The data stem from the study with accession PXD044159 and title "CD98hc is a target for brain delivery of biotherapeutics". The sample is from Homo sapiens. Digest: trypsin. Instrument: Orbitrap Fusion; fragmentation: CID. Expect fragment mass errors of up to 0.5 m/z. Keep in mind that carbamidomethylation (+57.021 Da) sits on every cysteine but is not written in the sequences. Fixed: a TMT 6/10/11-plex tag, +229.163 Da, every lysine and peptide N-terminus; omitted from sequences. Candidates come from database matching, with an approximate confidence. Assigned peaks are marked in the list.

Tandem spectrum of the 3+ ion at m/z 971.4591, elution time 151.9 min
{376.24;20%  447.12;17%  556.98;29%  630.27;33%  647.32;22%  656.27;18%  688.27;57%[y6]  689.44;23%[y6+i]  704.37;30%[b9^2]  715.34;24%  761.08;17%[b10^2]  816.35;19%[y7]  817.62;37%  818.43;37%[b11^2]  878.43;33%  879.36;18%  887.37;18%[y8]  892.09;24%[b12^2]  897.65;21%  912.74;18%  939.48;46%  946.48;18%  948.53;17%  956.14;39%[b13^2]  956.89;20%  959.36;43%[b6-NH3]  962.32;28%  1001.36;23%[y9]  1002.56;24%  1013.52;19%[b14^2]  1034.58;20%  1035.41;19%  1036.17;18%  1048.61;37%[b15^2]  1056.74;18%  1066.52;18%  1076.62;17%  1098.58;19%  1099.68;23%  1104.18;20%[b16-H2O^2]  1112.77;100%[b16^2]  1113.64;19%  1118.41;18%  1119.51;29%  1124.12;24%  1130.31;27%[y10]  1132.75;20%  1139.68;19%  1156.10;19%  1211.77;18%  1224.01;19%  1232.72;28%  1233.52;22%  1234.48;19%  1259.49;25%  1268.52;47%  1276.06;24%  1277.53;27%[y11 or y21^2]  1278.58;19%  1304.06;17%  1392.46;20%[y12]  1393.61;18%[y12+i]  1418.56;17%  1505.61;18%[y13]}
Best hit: EIEN(+0.98)YPHFFLDFENAQPTEGER
Confidence: unlikely
Next best: EIENYPHFFLDFENAQPTEGER picked at isotope +1 (unlikely)